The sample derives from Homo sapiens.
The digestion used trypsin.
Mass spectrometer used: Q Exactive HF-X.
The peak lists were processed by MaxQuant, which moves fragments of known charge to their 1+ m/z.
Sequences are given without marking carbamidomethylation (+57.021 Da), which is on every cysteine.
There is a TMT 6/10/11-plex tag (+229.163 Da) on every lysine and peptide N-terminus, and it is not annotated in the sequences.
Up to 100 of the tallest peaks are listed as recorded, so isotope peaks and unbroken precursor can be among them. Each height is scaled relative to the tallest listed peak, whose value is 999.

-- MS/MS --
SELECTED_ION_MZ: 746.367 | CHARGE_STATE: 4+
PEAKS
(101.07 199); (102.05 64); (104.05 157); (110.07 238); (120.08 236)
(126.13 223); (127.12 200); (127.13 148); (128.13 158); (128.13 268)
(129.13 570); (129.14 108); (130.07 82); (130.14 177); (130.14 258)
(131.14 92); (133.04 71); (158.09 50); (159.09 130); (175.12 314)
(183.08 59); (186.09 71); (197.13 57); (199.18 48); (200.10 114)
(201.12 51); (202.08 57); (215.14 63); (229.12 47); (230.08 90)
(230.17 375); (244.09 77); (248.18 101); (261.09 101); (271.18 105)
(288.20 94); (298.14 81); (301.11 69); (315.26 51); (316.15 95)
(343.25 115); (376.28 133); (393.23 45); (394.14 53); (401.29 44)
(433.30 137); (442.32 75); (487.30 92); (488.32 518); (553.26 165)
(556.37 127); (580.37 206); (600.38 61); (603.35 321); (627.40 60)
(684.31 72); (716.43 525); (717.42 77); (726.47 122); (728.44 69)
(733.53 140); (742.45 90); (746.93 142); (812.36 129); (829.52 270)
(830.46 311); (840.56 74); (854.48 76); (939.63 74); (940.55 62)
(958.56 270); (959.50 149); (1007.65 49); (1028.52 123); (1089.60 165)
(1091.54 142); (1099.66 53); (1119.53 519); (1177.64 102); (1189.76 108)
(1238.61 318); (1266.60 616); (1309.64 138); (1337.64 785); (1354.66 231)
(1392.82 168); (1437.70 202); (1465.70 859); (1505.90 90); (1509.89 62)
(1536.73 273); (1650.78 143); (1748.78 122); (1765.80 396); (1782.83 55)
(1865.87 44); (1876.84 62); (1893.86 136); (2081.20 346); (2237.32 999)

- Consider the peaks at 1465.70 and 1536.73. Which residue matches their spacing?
  Spacing 71.03 -> alanine (A), residue mass 71.04.

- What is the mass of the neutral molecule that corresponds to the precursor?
  Taking the proton mass 1.00728 off the m/z and then multiplying by 4 gives 2981.439 Da.

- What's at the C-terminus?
  Arginine, i.e. R.

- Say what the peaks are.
  Imm-Q (101.07); Imm-E (102.05); Imm-M (104.05); Imm-F (120.08); reporter ion (126.13); reporter ion (127.12); reporter ion (127.13); reporter ion (128.13); reporter ion (128.13); reporter ion (129.13); reporter ion (129.14); reporter ion (130.14); reporter ion (130.14); reporter ion (131.14); Imm-C(cam) (133.04); y1-NH3 (158.09); y1 (175.12); int AN (186.09); int AQ (200.10); int SL (201.12); int ND-CO (202.08); int LD (229.12); int ND (230.08); intact tag (230.17); int DQ (244.09); int ME (261.09); y2-NH3 (271.18); y2 (288.20); int LDS-H2O (298.14); int AND (301.11); int LDS (316.15); y3 (401.29); y4 (488.32); y5 (603.35); y6 (716.43); y7 (829.52); b5 (830.46); y8-H2O (940.55); y8 (958.56); b6 (959.50); y9 (1089.60); a7 (1091.54); b7 (1119.53); a8 (1238.61); b8 (1266.60); a9 (1309.64); b9 (1337.64); a10 (1437.70); b10 (1465.70); b11 (1536.73); b12 (1650.78); b13-NH3 (1748.78); b13 (1765.80); a14 (1865.87); b14-NH3 (1876.84); b14 (1893.86)

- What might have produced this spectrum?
  SRELDECFAQANDQMEILDSLIR
Match confidence: 99%

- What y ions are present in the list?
  y1, y2, y3, y4, y5, y6, y7, y8 and y9.

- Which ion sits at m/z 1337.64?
  m/z 1337.64 is identified as b9, representing the first 9 residues (SRELDECFA), charge 1+.

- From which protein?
  Desmoplakin (DSP, P15924), residues 104 to 126.